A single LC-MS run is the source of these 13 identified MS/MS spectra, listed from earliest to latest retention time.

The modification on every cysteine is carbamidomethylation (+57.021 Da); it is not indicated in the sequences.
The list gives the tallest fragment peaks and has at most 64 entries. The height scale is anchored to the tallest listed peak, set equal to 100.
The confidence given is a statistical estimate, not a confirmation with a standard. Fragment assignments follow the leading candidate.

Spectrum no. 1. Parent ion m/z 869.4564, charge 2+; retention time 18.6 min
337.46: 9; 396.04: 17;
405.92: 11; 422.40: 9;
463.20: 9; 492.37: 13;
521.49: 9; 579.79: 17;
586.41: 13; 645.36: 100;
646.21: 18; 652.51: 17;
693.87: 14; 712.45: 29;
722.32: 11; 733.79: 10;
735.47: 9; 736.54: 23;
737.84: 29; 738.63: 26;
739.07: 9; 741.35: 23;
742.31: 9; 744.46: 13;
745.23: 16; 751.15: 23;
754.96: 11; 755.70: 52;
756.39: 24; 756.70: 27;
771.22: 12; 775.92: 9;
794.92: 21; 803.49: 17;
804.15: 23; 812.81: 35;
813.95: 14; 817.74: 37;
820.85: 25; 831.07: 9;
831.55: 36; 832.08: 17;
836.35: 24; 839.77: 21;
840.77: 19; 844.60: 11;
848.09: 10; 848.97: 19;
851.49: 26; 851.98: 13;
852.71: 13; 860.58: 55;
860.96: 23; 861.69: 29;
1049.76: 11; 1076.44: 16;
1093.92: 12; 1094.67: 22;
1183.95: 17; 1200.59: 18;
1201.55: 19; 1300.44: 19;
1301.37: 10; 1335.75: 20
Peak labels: 645.36: y6 | 1200.59: y11 | 693.87: y13^2 +SV | 744.46: y14^2 +T | 812.81: y15^2 +H | 652.51: b6 | 756.39: y7-17 | 860.58: p-18^2 | 646.21: y6 iso1
Suggested sequence: IHTSVNANQKPNGTTR
How sure: fairly high, 90%
Competing matches: none
Mods: none; Elemental formula: C71H120N26O25; Order taken from the database: S4-V5, A7-K10, P11-R16

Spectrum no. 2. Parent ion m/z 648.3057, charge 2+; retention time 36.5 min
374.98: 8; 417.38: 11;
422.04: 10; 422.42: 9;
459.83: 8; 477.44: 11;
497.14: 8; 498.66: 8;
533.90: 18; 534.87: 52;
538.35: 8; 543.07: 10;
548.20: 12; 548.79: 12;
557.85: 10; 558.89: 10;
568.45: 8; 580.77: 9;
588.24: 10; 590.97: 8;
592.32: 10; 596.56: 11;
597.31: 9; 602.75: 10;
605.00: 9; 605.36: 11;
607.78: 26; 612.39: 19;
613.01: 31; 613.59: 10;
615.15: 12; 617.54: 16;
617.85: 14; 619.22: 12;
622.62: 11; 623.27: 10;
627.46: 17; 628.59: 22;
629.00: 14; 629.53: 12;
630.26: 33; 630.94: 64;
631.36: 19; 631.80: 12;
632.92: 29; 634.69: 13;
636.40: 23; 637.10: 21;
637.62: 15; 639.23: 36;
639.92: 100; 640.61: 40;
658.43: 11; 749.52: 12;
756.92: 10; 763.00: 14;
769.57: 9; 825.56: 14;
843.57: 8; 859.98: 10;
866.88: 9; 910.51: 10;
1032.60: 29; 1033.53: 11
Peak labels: 749.52: y6 | 498.66: y8^2 +SC | 639.23: p-18^2
Suggested sequence: EAVSCCIDTIK
How sure: fairly high, 90%
Competing matches: none
Mods: only the fixed ones; Elemental formula: C52H90N14O20S2; Order taken from the database: E1-V3, S4-C5, C6-K11

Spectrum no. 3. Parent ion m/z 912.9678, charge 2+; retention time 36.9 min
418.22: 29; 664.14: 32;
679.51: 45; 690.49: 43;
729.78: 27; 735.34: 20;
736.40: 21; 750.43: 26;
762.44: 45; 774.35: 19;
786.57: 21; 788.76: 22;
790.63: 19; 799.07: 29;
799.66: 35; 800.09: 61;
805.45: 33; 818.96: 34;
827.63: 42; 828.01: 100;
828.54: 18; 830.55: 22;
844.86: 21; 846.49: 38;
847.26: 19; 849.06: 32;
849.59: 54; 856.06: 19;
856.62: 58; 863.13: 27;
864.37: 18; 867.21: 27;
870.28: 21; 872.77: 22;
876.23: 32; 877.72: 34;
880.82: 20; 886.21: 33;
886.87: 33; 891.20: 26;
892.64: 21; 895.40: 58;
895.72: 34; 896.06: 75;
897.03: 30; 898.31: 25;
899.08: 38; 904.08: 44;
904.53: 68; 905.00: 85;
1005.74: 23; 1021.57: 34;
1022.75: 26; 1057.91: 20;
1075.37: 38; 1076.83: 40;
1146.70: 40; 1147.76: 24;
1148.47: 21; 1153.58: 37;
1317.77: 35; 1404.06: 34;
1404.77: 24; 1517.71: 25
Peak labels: 418.22: y4 | 690.49: y7 +SQG | 1075.37: y11 | 1146.70: y12 +A | 1404.06: y15 +SGL | 827.63: y17^2 +HL | 856.06: y18^2 +G | 679.51: b7 | 750.43: b8 +A | 1021.57: b11 +SAL | 786.57: y8-18 | 904.08: p-18^2 | 1022.75: b11 iso1 | 1147.76: y12 iso1
Suggested sequence: NGHLSGLASALNSQGPSSK
How sure: fairly high, 90%
Competing matches: none
Mods: none; Elemental formula: C75H125N25O28; Order taken from the database: H3-L4, S5-L7, S9-L11, S13-G15, P16-K19

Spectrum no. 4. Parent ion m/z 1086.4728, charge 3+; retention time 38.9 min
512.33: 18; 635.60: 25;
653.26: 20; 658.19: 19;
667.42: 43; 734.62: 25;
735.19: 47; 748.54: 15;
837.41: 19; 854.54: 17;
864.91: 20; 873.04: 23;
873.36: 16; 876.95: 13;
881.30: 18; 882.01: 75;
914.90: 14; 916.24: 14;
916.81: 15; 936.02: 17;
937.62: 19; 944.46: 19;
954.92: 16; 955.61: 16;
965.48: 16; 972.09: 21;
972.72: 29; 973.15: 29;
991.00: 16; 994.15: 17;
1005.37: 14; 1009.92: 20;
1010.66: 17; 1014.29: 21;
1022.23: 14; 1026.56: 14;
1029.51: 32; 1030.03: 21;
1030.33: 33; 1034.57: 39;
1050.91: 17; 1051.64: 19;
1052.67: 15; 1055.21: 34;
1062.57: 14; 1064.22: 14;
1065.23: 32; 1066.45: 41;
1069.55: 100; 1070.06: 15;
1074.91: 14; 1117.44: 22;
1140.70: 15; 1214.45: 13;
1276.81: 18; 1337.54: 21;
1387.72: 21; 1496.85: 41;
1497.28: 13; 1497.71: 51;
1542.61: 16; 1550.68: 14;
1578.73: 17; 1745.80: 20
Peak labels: 1387.72: y11 | 1550.68: y12 +Y | 1276.81: b11 | 667.42: b12^2 +G | 1496.85: b13 +Y | 854.54: b15^2 +PN | 936.02: b16^2 +Y | 1542.61: b26^2 | 1034.57: b9-18
Suggested sequence: [-17.0265]-QAQQQQHYGSHGYPNYYQSQTEM[+15.9949]SLER
How sure: fairly high, 90%
Competing matches: none
Mods: cyclisation to pyroglutamate on the N-terminus and oxidation on M23; Elemental formula: C139H197N41O49S; Order taken from the database: Q1-H11, P14-N15, Y17-E26

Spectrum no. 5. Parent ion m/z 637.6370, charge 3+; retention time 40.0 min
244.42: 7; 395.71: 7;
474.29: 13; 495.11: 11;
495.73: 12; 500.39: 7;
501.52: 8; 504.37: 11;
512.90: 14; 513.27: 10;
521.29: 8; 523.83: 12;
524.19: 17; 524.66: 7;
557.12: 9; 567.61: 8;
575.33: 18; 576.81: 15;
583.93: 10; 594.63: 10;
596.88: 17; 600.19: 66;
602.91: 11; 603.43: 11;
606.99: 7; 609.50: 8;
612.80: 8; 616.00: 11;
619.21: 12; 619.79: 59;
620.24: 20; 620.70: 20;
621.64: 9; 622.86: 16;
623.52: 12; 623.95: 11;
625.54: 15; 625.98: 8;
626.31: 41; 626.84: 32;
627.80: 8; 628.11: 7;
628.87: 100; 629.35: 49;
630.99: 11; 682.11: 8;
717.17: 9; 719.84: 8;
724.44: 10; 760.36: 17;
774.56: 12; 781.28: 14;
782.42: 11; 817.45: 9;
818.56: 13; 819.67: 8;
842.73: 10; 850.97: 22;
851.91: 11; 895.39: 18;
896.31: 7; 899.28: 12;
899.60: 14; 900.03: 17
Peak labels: 724.44: y6 | 781.28: y7 +G | 895.39: y8 +N | 619.21: y11^2 +DNI | 850.97: y15^2 | 899.60: y16^2 +P | 600.19: y16^3 | 818.56: b15^2 | 521.29: y4-17 | 896.31: y8 iso1
Suggested sequence: LPSYRGDNINGDAFDEK
How sure: high, 99%
Competing matches: none
Mods: none; Elemental formula: C82H123N23O30; Order taken from the database: S3-G6, D7-I9, D12-D15, E16-K17

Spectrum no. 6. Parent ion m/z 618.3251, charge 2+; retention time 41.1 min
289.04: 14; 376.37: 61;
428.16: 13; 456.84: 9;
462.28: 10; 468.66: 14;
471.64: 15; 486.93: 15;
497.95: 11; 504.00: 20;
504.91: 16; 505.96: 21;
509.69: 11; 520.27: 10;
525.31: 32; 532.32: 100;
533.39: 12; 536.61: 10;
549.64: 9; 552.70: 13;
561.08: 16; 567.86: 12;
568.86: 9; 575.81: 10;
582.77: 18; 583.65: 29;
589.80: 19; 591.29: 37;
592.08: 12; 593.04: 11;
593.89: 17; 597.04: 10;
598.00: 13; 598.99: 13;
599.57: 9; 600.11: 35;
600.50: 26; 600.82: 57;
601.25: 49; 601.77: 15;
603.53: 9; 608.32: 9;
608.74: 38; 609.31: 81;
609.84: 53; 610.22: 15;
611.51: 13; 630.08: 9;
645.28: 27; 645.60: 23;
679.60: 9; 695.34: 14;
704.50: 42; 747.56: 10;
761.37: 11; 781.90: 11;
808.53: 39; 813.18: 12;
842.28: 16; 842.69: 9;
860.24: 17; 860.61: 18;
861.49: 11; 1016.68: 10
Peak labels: 376.37: y3 +SNR | 532.32: y5 +GV | 645.28: y6 +I | 808.53: y7 +Y | 525.31: y9^2 +LQ | 428.16: b4 | 591.29: b5 +Y | 704.50: b6 +I | 761.37: b7 +G | 860.61: b8 +V | 609.31: p-18^2 | 533.39: y5 iso1 | 861.49: b8 iso1
Suggested sequence: ADLQYIGVSNR
How sure: high, 99%
Competing matches: none
Mods: none; Elemental formula: C53H86N16O18; Order taken from the database: A1-D2, L3-Q4, S9-R11

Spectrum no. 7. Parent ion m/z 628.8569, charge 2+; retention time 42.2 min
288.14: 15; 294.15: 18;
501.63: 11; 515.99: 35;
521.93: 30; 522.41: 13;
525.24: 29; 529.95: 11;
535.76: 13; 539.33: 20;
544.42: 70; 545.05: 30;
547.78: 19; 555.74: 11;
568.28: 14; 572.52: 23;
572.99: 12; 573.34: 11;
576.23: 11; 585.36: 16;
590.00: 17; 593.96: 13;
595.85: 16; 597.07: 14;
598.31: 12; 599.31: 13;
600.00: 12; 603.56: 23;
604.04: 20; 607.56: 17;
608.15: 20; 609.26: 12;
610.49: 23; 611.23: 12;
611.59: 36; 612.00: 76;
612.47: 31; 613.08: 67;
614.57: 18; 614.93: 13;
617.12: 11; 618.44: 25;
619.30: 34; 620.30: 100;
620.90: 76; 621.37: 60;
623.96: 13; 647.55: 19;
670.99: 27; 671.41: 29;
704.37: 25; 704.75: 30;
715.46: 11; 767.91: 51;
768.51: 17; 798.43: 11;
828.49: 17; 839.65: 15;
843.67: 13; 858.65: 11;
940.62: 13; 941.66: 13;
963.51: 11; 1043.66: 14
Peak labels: 294.15: y2 +FK | 544.42: y4 +HL | 521.93: y9^2 | 572.52: y10^2 +T | 963.51: b9
Suggested sequence: LTANAEIHLFK
How sure: fairly high, 90%
Competing matches: none
Mods: none; Elemental formula: C58H93N15O16; Order taken from the database: A3-I7, H8-L9, F10-K11

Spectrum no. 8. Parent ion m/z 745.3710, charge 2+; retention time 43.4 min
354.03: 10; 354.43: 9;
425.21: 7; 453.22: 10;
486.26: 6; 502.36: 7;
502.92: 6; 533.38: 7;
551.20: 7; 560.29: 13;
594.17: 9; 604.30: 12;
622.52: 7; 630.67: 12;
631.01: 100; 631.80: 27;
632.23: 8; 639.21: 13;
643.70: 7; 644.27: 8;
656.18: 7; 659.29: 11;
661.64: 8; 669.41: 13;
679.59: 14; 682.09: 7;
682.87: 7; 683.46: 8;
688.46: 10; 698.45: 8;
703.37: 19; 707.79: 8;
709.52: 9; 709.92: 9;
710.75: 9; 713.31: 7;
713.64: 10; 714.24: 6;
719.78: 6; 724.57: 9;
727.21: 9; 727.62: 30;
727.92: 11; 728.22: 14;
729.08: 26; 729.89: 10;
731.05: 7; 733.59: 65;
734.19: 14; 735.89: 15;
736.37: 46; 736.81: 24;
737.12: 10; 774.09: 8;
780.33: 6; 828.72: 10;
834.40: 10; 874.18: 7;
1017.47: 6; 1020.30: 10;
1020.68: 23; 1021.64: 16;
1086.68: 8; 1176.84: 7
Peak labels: 533.38: y5 | 604.30: y6 +A | 733.59: y7 +E | 834.40: y8 +T | 1020.68: y9 +W | 560.29: y10^2 +V | 1176.84: y11 +G | 656.18: b6 | 1086.68: b10 | 453.22: b5-17 | 639.21: b6-17 | 736.37: p-18^2 | 1021.64: y9 iso1
Suggested sequence: QGQGVWTEAESVAK
How sure: high, 99%
Competing matches: none
Mods: none; Elemental formula: C64H100N18O23; Order taken from the database: Q1-Q3, S11-K14

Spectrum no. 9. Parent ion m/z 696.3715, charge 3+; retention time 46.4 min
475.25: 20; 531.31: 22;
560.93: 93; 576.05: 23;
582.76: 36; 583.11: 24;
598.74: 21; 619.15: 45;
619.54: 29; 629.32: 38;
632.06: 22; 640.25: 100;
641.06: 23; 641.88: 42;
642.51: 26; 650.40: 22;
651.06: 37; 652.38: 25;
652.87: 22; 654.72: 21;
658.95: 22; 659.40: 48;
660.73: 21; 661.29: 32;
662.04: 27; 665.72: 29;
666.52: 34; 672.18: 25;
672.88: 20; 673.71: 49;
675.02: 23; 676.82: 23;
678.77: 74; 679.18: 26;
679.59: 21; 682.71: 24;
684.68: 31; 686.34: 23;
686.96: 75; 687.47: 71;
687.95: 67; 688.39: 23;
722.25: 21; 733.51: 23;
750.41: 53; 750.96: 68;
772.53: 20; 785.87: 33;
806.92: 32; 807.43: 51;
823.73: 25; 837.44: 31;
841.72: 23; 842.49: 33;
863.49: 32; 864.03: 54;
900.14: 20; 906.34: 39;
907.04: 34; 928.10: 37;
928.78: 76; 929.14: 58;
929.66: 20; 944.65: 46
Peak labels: 531.31: y4 | 659.40: y5 +Q | 772.53: y6 +L | 629.32: y10^2 | 686.34: y11^2 +D | 750.41: y12^2 +K | 807.43: y13^2 +L | 863.49: y14^2 +L | 928.10: y15^2 +E | 475.25: b4
Suggested sequence: TMELLKDREQALQDQLR
How sure: fairly high, 90%
Competing matches: none
Mods: none; Elemental formula: C87H151N27O30S; Order taken from the database: T1-M2, R8-A11, D14-R17

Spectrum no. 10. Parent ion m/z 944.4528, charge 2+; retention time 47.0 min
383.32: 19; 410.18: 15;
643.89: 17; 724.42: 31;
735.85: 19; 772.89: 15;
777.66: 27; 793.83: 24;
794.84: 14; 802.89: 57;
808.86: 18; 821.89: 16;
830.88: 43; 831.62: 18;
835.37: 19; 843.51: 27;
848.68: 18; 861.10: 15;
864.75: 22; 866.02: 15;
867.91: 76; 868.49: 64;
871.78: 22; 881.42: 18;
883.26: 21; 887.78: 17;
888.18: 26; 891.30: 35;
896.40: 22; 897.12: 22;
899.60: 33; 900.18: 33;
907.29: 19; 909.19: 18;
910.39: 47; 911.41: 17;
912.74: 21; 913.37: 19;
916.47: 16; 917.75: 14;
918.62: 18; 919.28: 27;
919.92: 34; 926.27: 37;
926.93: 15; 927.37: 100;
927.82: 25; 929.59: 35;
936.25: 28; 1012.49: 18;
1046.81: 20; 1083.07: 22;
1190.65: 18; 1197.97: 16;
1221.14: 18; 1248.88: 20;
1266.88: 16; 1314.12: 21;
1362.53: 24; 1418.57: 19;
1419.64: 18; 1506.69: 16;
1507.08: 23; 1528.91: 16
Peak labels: 724.42: y6 | 1190.65: y10 | 1418.57: y13 +GNG | 802.89: y15^2 +VS | 909.19: y17^2 +LV | 383.32: b4 | 1419.64: y13 iso1
Suggested sequence: ALVVSGNGGDM[+15.9949]FSSFQQK
How sure: fairly high, 90%
Competing matches: none
Mods: oxidation on M11; Elemental formula: C81H126N22O28S; Order taken from the database: L2-V3, G6-G8, G9-F12, S13-K18

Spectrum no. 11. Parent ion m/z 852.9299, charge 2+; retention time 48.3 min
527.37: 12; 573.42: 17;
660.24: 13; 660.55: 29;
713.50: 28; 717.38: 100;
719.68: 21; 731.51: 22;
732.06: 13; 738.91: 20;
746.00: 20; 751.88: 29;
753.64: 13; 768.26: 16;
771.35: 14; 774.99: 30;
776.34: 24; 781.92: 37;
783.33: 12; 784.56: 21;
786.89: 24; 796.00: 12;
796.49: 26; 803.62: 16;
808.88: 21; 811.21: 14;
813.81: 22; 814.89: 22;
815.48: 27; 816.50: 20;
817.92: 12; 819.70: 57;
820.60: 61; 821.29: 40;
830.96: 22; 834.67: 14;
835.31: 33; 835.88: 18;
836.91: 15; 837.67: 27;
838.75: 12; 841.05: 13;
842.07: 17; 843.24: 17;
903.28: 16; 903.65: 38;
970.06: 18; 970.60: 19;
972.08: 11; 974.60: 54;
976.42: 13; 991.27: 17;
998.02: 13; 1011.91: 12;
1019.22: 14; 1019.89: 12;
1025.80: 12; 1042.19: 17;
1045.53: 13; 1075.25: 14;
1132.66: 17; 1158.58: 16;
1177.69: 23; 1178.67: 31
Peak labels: 573.42: y5 | 660.55: y6 +S | 717.38: y7 +G | 903.65: y9 +SV | 974.60: y10 +A | 731.51: b6 | 1045.53: b10 | 1132.66: b11 +S | 713.50: b6-18 | 784.56: b7-18 | 970.60: b9-18
Suggested sequence: TICDQLASVGSPVTEK
How sure: fairly high, 90%
Competing matches: none
Mods: only the fixed ones; Elemental formula: C71H121N19O27S; Order taken from the database: T1-L6, S8-V9, P12-K16

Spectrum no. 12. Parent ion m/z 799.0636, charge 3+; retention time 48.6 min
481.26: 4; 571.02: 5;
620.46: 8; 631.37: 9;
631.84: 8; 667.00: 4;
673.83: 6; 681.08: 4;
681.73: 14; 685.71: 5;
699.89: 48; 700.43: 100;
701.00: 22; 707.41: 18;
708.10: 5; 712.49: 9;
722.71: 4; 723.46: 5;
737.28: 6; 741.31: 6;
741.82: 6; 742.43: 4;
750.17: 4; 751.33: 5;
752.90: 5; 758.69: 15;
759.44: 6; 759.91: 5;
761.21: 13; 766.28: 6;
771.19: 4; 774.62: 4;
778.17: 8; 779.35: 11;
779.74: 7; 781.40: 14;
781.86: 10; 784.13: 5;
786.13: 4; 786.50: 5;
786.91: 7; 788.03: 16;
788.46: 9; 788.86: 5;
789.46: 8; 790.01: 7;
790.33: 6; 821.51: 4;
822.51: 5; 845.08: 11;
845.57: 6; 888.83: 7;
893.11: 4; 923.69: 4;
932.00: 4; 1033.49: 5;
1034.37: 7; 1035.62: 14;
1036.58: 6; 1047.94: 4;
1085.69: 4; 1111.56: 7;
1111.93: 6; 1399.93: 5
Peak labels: 620.46: y5 | 707.41: y6 +S | 1035.62: y10 | 786.13: y15^2 | 712.49: y20^3 | 631.37: b11^2 | 681.08: b12^2 +V | 752.90: b14^2 +GS | 788.46: b15^2 +A | 845.08: b16^2 +L | 932.00: b18^2 +SS | 700.43: b13-18^2 | 779.35: b15-18^2 | 1036.58: y10 iso1
Suggested sequence: FLHDPSKDTGYVGSALSSNMIR
How sure: fairly high, 90%
Competing matches: none
Mods: none; Elemental formula: C104H163N29O34S; Order taken from the database: F1-L2, H3-K7, D8-Y11, G13-S14, N19-R22

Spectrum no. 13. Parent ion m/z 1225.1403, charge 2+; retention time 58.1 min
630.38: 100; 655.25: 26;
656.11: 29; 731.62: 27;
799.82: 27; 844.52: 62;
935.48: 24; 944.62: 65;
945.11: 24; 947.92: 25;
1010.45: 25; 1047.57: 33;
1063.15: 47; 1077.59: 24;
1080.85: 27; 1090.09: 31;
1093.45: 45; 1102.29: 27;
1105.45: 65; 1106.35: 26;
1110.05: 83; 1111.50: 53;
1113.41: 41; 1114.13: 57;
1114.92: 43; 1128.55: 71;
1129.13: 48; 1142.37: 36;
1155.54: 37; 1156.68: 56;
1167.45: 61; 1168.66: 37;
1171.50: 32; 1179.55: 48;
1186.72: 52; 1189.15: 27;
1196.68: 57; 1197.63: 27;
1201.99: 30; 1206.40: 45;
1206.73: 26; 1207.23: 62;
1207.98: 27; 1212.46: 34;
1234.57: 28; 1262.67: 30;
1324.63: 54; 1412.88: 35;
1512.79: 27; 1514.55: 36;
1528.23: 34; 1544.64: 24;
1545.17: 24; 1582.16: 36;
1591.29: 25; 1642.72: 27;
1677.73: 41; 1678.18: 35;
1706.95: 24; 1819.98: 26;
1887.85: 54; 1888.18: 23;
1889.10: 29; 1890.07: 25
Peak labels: 630.38: y6 | 844.52: y8 +TL | 1677.73: y17 | 1887.85: y19 +PI | 944.62: y19^2 | 1110.05: y22^2 +TTE | 1047.57: b10 | 1706.95: b17 | 1819.98: b18 +L | 935.48: y19-18^2
Suggested sequence: TETTEPISSTAISSTVTLSEPLGK
How sure: fairly high, 90%
Competing matches: none
Mods: none; Elemental formula: C104H177N25O42; Order taken from the database: T1-E2, T3-E5, P6-I7, S8-T10, A11-V16, S19-K24

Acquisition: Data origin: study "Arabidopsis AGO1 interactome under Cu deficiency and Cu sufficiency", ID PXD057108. organism=Arabidopsis thaliana. The study searches for proteins interacting with ARGONAUTE 1 (AGO1) in Arabidopsis seedlings grown under copper deficiency or copper sufficiency. Twin-Strep-tagged AGO1 complexes from independent transgenic lines were affinity purified and identified by tandem MS, with a TST-GFP line as a control for nonspecific binding. The sample: strain: Col-0; material: seedlings; time: 12 days growth; extract: Strep-Tactin affinity purification of TST-AGO1 complexes. Protease used: trypsin. Spectra were acquired by CID fragmentation; the instrument was Orbitrap Fusion. Fragment masses are of low resolution, good to about 0.5 m/z.